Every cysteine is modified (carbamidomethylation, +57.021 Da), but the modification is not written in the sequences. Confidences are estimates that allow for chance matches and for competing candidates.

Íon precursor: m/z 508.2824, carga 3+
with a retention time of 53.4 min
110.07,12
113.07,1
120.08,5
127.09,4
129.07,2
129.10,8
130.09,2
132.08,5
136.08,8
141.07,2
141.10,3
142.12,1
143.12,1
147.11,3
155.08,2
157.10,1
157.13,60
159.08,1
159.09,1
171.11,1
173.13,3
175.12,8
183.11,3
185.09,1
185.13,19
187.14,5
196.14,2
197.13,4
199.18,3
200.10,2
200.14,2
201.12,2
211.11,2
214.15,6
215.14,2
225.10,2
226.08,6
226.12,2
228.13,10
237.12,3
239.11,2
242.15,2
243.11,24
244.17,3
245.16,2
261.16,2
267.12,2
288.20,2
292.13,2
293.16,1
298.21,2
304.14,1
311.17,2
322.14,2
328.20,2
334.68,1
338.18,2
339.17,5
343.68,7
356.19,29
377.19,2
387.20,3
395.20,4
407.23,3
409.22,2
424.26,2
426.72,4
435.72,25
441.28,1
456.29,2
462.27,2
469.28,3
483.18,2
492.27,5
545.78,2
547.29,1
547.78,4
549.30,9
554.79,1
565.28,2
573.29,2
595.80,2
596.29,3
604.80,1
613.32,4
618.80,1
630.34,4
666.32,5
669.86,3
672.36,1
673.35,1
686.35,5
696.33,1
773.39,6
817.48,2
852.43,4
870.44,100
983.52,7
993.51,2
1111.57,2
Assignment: AILNQIPSHSSSIR
Posterior probability: 99%
Alternatives: -
Elemental formula: C65H111N21O21 | Monoisotopic mass: 1521.8263 Da | Precursor error: -0.6 ppm | Explained intensity: 71% | Source protein: Collagen alpha-1(XIV) chain (COL14A1, Q05707) | Order not shown by the fragments: A1-I2, N4-Q5
Peak assignments:
110.07 → immonium H
157.10 → internal-PS-CO
157.13 → a2
173.13 → internal-SI-CO
175.12 → y1
183.11 → internal-SI-H2O
185.09 → internal-PS
185.13 → b2
200.14 → internal-LN-CO
201.12 → internal-SI
214.15 → internal-QI-CO
225.10 → internal-SH
228.13 → internal-LN
242.15 → internal-QI
243.11 → internal-NQ
288.20 → y2
298.21 → b3
334.68 → y6-H2O++
343.68 → y6++
356.19 → internal-LNQ
387.20 → y7++
426.72 → y8-H2O++
435.72 → y8++
462.27 → y4
469.28 → internal-ILNQ
492.27 → y9++
547.29 → y10-H2O++
547.78 → y10-NH3++
549.30 → y5
604.80 → y11-NH3++
613.32 → y11++
669.86 → y12++
686.35 → y6
773.39 → y7
852.43 → y8-H2O
870.44 → y8
983.52 → y9

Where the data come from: The sample analysed here came from Homo sapiens. Experimental condition: material: saphenous vein tissue; clinical group: normal saphenous vein; extract: 4 M guanidine hydrochloride extract. Acquired with HCD fragmentation.